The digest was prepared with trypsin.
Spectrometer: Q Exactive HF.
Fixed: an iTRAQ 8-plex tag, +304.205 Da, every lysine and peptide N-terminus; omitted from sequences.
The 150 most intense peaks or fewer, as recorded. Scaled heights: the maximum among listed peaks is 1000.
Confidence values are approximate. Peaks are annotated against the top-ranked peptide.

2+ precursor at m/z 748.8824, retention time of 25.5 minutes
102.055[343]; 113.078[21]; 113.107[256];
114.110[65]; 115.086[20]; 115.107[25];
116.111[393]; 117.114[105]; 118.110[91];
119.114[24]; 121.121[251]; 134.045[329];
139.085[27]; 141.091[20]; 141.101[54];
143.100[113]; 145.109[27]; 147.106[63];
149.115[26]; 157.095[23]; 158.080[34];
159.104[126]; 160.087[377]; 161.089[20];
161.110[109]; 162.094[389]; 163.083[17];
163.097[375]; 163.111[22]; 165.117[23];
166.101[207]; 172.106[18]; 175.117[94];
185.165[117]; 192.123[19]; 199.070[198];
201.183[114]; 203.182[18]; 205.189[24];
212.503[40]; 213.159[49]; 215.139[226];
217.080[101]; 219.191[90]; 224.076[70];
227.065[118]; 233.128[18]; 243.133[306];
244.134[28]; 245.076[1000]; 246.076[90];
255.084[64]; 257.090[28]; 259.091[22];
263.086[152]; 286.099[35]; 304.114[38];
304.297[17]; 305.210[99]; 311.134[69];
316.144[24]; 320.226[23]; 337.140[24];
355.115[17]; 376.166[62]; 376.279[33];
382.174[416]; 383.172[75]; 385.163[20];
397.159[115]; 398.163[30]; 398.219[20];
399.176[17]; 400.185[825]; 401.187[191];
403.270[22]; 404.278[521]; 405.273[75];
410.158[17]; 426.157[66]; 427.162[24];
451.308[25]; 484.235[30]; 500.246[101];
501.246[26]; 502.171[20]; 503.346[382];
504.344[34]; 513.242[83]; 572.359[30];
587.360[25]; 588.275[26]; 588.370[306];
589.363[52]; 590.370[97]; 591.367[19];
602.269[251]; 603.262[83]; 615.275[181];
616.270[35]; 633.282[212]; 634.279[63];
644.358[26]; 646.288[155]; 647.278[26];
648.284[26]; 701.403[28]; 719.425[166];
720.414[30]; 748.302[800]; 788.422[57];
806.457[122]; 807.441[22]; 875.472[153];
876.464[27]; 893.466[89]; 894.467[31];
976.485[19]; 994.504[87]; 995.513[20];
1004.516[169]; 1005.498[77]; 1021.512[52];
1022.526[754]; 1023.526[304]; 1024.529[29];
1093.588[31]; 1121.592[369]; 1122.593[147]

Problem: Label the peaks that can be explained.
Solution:
y(1) 134.05
y(2) 263.09
y(3) 376.17
b(1) 404.28
b(2) 503.35
b(3) 590.37
b(4) 719.43
b(5) 806.46
b(7) 1022.53
b(8) 1121.59
y(2)-H2O 245.08
b(3)-H2O 572.36
b(4)-H2O 701.40
b(6)-H2O 875.47
b(7)-H2O 1004.52
a(1) 376.28
int(SES) 304.11
imm. E 102.06
cleaved tag 305.21
reporter ion 113.11
reporter ion 114.11
reporter ion 115.11
reporter ion 116.11
reporter ion 117.11
reporter ion 118.11
reporter ion 119.11
reporter ion 121.12
b(7) iso1 1023.53
b(7) iso2 1024.53
b(8) iso1 1122.59

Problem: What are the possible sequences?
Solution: VVSESSEVIED
ID confidence: 99%

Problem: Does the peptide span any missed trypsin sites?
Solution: None present.

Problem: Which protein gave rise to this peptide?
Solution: Keratin 8 (A0A3Q1GSQ6), residues 515 to 525 (not unique: other genes encoding it, 1).